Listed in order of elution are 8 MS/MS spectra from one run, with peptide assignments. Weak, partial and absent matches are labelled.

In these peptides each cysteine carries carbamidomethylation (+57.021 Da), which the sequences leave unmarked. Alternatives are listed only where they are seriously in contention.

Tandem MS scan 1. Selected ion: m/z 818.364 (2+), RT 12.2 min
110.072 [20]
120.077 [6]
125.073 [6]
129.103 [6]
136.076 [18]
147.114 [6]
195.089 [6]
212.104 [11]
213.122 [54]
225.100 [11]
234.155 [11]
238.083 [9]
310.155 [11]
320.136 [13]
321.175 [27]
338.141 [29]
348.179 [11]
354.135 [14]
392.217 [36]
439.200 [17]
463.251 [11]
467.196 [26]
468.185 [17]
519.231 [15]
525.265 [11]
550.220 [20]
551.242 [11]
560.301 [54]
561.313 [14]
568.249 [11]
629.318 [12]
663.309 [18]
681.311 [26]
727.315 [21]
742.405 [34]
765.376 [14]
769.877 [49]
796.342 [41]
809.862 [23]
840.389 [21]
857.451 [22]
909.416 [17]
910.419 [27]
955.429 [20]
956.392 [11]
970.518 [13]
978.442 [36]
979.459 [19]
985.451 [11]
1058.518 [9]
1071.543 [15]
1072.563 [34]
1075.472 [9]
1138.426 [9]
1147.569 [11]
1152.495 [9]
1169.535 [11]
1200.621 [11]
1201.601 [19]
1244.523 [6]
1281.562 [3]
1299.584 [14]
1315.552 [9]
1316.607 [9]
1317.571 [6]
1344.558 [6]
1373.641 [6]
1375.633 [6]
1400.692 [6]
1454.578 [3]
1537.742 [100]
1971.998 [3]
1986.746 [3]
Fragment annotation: y1 +K 147.114 | y3 +SS 321.175 | y4 +A 392.217 | y5 +A 463.251 | y6 +P 560.301 | y7 +S(ph) 727.315 | y8 +L 840.389 | y9 +D 955.429 | y11 +TL 1169.535 | b3 +(ac)-ASH 338.141 | b4 +E 467.196 | b6 +TL 681.311 | b7 +D 796.342 | b8 +L 909.416 | b11 +S(ph)PA 1244.523 | b12 +A 1315.552 | y1-H2O 129.103 | y7-H3PO4 629.318 | y8-H3PO4 742.405 | y9-H3PO4 857.451 | y10-H3PO4 970.518 | y12-H3PO4 1200.621 | y12-NH3 1281.562 | b3-H2O 320.136 | b5-H2O 550.220 | b6-H2O 663.309 | b9-H3PO4 978.442 | a3 310.155 | precursor-NH3²⁺ 809.862 | SH internal 225.100 | H immonium 110.072
Call: (ac)-ASHETLDLS(ph)PAASSK
ID confidence: 0.99

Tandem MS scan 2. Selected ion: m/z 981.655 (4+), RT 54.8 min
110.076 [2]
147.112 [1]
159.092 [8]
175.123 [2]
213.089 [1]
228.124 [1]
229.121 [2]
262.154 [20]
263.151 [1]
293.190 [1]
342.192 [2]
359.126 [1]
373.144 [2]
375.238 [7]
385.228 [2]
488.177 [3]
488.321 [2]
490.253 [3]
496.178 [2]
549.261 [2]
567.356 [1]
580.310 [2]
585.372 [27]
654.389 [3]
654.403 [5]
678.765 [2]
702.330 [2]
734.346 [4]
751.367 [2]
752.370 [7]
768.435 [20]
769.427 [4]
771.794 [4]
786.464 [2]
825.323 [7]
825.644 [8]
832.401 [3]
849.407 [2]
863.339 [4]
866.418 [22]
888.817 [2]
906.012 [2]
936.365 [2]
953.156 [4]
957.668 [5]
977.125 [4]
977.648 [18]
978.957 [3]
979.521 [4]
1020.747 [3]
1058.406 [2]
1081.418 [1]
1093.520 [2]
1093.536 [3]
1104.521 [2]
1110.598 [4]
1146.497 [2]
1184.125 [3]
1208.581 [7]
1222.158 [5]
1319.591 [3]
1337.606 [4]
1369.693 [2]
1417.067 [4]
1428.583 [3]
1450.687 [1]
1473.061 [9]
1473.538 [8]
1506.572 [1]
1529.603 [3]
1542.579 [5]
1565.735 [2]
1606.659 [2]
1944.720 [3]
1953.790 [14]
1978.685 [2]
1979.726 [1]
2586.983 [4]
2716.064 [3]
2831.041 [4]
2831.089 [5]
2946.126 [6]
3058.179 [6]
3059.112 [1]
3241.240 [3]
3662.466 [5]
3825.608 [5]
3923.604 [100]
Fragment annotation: y2 +SR 262.154 | y3 +I 375.238 | y4 +L 488.321 | y5 +P 585.372 | y5²⁺ 293.190 | y6 +S(ph) 752.370 | y7 +N 866.418 | y8²⁺ +L 490.253 | y9 +N 1093.536 | y10 +D 1208.581 | y11 +E 1337.606 | y12 +I 1450.687 | y13 +D 1565.735 | y25²⁺ 1428.583 | b3 +ADW 373.144 | b4 +D 488.177 | b13 1542.579 | b13²⁺ 771.794 | b18²⁺ 1058.406 | b22³⁺ 825.323 | b23 +I 2586.983 | b24 +E 2716.064 | b24³⁺ 906.012 | b25 +D 2831.041 | b26²⁺ +N 1473.061 | b27 +L 3058.179 | b27²⁺ 1529.603 | b32 3662.466 | y5-H2O 567.356 | y6-H3PO4 654.389 | y6-H2O 734.346 | y7-H3PO4 768.435 | y10-H3PO4 1110.598 | y11-H2O 1319.591 | b29-H3PO4 3241.240 | precursor 3923.604 | DI internal 229.121 | W immonium 159.092
Call: ADWDAESHRDDEDYASDHGADDIEDNLNS(ph)PLISR
ID confidence: 0.99

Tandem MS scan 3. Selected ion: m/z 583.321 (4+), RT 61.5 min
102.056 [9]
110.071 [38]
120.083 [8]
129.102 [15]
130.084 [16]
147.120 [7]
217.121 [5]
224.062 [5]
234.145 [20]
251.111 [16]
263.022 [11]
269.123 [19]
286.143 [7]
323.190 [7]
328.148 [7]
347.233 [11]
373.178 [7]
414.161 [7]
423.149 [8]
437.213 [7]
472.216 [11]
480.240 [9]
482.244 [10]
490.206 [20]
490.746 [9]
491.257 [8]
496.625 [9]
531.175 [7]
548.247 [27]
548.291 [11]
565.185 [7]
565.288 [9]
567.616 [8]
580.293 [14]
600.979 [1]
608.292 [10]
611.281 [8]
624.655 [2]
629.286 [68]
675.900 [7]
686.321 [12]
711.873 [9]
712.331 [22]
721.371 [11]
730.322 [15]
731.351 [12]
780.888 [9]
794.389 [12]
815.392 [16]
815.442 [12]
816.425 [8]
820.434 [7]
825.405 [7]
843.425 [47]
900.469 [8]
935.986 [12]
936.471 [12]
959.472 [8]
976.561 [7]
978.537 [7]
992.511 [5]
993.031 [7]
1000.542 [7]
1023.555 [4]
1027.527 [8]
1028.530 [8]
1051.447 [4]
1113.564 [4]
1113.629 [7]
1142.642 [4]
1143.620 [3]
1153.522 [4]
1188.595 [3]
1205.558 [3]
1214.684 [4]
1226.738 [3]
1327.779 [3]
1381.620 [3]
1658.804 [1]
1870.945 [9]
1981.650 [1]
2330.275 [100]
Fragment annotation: y2 +SK 234.145 | y3 +L 347.233 | y12²⁺ 675.900 | y13³⁺ +H 496.625 | b5 629.286 | b7 +TL 843.425 | b8²⁺ +H 490.746 | b10 +AH 1188.595 | b13²⁺ +RNE 794.389 | b14³⁺ +L 567.616 | b15²⁺ +V 900.469 | b16 +A 1870.945 | b16²⁺ 935.986 | b17²⁺ +L 992.511 | y1-H2O 129.102 | y1-NH3 130.084 | y2-NH3 217.121 | b2-NH3 269.123 | b5-H2O 611.281 | b6-H2O 712.331 | b7-H2O 825.405 | a1 102.056 | precursor 2330.275 | H immonium 110.071
Call: ERVEDTLHAHRNELVALLSK
ID confidence: 0.99

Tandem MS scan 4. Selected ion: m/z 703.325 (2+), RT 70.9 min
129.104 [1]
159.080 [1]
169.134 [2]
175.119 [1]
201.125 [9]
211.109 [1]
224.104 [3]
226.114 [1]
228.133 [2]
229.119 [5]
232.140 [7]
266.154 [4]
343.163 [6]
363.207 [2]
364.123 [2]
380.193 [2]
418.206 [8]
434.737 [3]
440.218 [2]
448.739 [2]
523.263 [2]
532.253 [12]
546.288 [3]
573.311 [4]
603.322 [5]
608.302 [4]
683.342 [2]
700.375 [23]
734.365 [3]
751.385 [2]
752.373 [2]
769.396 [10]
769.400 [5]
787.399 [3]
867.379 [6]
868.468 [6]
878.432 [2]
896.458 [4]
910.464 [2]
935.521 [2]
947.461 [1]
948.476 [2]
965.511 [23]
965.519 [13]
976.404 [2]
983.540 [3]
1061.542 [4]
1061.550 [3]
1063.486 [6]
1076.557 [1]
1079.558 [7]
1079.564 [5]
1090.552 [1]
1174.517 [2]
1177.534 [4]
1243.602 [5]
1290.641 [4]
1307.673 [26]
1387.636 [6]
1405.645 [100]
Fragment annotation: y1 +R 175.119 | y2 +G 232.140 | y4 +GE 418.206 | y6 +GK 603.322 | y7 +P 700.375 | y8 +S(ph) 867.379 | y10 +PV 1063.486 | y10²⁺ 532.253 | y11 +N 1177.534 | y12 +I 1290.641 | b2 +DI 229.119 | b3 +N 343.163 | b4 +P 440.218 | b11 1174.517 | y7-NH3 683.342 | y8-H3PO4 769.396 | y9-H3PO4 868.468 | y9-H3PO4²⁺ 434.737 | y10-H3PO4 965.519 | y11-H3PO4 1079.558 | b2-H2O 211.109 | b6-H3PO4 608.302 | b11-H3PO4 1076.557 | a2 201.125 | precursor 1405.645
Call: DINPVS(ph)PGKGEGR
ID confidence: 0.99

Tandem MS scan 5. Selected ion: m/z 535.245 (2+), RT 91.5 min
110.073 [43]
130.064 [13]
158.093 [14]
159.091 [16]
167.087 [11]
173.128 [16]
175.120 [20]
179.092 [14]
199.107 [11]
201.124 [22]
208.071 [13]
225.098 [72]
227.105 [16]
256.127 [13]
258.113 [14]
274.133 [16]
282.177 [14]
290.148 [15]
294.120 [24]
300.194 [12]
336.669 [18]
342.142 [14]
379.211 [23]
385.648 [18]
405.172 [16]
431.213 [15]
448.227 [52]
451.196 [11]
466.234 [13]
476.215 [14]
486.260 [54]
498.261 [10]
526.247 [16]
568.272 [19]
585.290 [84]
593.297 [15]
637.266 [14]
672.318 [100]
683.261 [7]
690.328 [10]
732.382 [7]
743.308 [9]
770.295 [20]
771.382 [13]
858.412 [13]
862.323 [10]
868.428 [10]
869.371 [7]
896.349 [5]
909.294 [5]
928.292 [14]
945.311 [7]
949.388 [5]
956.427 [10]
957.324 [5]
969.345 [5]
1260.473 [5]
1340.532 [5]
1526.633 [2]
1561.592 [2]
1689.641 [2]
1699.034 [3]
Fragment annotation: y1 +R 175.120 | y3 +FG 379.211 | y5 +HS(ph) 683.261 | y5²⁺ 342.142 | y6 +S 770.295 | y6²⁺ 385.648 | y7 +V 869.371 | b2 +LS 201.124 | b3 +V 300.194 | y1-NH3 158.093 | y4-H3PO4 448.227 | y5-H3PO4 585.290 | y6-H3PO4 672.318 | y6-H3PO4²⁺ 336.669 | y7-H3PO4 771.382 | y8-H3PO4 858.412 | b3-H2O 282.177 | b6-H3PO4 593.297 | a2 173.128 | precursor-H3PO4²⁺ 486.260 | precursor-H2O²⁺ 526.247 | SH internal 225.098 | H immonium 110.073
Call: LSVSHS(ph)FGR
ID confidence: 0.99

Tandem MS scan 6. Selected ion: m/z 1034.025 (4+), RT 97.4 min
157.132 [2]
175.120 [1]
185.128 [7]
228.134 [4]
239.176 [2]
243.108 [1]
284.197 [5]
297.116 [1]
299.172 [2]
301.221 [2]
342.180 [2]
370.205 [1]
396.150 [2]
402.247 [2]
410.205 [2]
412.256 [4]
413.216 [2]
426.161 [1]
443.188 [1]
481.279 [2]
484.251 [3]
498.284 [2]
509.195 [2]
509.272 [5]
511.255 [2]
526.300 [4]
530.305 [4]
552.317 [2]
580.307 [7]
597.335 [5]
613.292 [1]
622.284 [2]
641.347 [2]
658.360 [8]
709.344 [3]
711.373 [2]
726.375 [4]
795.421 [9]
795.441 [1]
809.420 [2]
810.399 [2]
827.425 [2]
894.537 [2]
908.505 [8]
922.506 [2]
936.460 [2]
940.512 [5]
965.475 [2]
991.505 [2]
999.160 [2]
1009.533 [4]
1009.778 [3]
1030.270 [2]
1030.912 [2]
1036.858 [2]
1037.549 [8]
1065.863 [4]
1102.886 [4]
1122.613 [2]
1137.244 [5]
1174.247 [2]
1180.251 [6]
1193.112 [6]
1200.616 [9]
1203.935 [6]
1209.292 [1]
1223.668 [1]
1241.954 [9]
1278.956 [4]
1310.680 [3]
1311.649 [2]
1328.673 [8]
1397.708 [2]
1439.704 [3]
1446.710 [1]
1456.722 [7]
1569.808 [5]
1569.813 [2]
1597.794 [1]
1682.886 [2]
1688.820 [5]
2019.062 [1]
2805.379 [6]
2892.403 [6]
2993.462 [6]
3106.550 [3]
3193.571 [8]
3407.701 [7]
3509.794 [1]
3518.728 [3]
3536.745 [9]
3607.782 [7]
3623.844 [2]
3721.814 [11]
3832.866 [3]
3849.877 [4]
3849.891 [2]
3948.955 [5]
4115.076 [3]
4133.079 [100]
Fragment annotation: y1 +R 175.120 | y3 +QV 402.247 | y4 +Q 530.305 | y5 +Q 658.360 | y6 +H 795.421 | y7 +L 908.505 | y8 +E 1037.549 | y9 +Y 1200.616 | y10 +Q 1328.673 | y11 +Q 1456.722 | y12 +L 1569.813 | y13 +L 1682.886 | y21²⁺ 1193.112 | y25 2892.403 | y25²⁺ 1446.710 | y26 +T 2993.462 | y27 +L 3106.550 | y28 +S 3193.571 | y29³⁺ +L 1102.886 | y30 +T 3407.701 | y31 +E 3536.745 | y32 +A 3607.782 | y33 +N 3721.814 | y34 +Q 3849.877 | y35 +V 3948.955 | b2 +IA 185.128 | b3 +V 284.197 | b4 +Q 412.256 | b5 +N 526.300 | b6 +A 597.335 | b7 +E 726.375 | b8 +T 827.425 | b9 +L 940.512 | b27 2805.379 | y10-NH3 1311.649 | y11-NH3 1439.704 | y25-H3PO4²⁺ 1397.708 | y31-H2O 3518.728 | y32-H3PO4 3509.794 | y33-H3PO4 3623.844 | y34-NH3 3832.866 | b5-NH3 509.272 | b6-NH3 580.307 | b7-NH3 709.344 | b8-H2O 809.420 | b8-NH3 810.399 | b9-H2O 922.506 | b11-H2O 1122.613 | b12-H2O 1223.668 | b18-NH3²⁺ 965.475 | a2 157.132 | precursor-H3PO4⁴⁺ 1009.533 | precursor 4133.079 | VQ internal 228.134 | QN internal 243.108 | AVQ internal 299.172 | VQN internal 342.180 | AVQN internal 413.216 | QNAE internal 443.188 | QQQV internal 484.251 | precursor-H3PO4⁴⁺ 13C 1009.778
Call: IAVQNAETLSLTSPRS(ph)PTGSTTSALLQQYELHQQQVR
ID confidence: 0.65
Next best: IAVQNAETLSLTS(ph)PRSPTGSTTSALLQQYELHQQQVR, 0.25
The fragments leave the site open.

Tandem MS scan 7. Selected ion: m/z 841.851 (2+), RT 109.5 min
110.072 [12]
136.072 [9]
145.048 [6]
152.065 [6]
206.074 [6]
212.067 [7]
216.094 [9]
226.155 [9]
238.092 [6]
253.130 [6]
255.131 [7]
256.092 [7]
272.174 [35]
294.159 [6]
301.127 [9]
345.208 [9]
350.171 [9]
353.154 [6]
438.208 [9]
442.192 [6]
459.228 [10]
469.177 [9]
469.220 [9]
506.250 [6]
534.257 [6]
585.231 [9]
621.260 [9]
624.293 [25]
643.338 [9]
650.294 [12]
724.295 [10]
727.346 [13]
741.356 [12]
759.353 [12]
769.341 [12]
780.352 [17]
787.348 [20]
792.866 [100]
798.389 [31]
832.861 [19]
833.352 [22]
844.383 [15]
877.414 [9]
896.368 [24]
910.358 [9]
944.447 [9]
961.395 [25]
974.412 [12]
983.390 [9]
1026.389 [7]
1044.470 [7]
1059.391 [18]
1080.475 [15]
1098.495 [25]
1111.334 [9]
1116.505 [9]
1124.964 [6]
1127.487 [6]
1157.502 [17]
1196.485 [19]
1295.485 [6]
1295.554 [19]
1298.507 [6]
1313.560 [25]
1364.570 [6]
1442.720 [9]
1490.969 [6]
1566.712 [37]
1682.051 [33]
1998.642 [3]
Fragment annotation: y2 +PR 272.174 | y8 896.368 | y10 +HY 1196.485 | y11 +V 1295.554 | b6 624.293 | b7 +Y 787.348 | b8 +G 844.383 | b11 +PSE 1157.502 | y7-H3PO4 741.356 | y8-H3PO4 798.389 | y10-H3PO4 1098.495 | b5-H2O 469.220 | b7-H2O 769.341 | b13-H3PO4 1313.560 | precursor-H3PO4²⁺ 792.866 | precursor-H2O²⁺ 832.861 | precursor-NH3²⁺ 833.352 | GVH internal 294.159 | H immonium 110.072
Call: WGSGVHYGPSESS(ph)PR
ID confidence: 0.85
Next best: WGSGVHYGPSES(ph)SPR, 0.05; WGSGVHYGPS(ph)ESSPR, 0.05
The fragments leave the site open.

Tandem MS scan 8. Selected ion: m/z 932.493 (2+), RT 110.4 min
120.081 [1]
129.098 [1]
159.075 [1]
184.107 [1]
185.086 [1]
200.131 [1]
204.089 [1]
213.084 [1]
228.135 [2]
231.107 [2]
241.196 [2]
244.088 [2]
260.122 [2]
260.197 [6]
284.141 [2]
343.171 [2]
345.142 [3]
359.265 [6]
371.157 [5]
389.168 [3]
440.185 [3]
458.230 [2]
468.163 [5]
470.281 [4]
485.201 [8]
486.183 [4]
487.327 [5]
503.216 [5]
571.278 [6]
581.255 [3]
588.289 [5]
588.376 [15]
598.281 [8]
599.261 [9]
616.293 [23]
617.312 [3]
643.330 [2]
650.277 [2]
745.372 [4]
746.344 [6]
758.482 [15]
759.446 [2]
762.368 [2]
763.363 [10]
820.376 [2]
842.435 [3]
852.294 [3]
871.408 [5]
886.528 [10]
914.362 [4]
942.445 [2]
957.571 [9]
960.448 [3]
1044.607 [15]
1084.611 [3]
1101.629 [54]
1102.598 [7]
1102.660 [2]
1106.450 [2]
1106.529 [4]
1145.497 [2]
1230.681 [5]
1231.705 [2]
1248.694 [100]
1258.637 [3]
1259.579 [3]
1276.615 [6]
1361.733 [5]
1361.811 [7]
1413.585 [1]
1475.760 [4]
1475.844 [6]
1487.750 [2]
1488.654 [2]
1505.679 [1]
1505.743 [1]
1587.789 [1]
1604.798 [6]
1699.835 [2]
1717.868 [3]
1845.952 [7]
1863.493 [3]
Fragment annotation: y2 +LK 260.197 | y3 +V 359.265 | y4 +Q 487.327 | y5 +T 588.376 | y7 +GL 758.482 | y8 +Q 886.528 | y9 +A 957.571 | y10 +S 1044.607 | y11 +G 1101.629 | y12 +F 1248.694 | y14 +NI 1475.844 | b2 +SA 159.075 | b3 +T 260.122 | b4 +E 389.168 | b5 +N 503.216 | b6 +I 616.293 | b7 +F 763.363 | b8 +G 820.376 | b11 +SAQ 1106.529 | b13 +GL 1276.615 | b15 +TQ 1505.743 | b16 +V 1604.798 | b17 +L 1717.868 | y9-H2O²⁺ 470.281 | y11-NH3 1084.611 | y12-H2O 1230.681 | b4-H2O 371.157 | b5-H2O 485.201 | b5-NH3 486.183 | b6-H2O 598.281 | b6-NH3 599.261 | b7-NH3 746.344 | b10-H2O 960.448 | b13-NH3 1259.579 | b16-NH3 1587.789 | b17-H2O 1699.835 | NI internal 228.135 | TEN internal 345.142 | F immonium 120.081
Call: SATENIFGSAQGLTQVLK
ID confidence: 0.99

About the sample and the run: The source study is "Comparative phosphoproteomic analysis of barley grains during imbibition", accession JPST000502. The sample: organism: Hordeum vulgare; strain: Golden Promise; material: embryo; extract: phosphopeptide enrichment (HAMMOC, titania). Peptides were produced with trypsin as the protease. Instrument = TripleTOF 5600.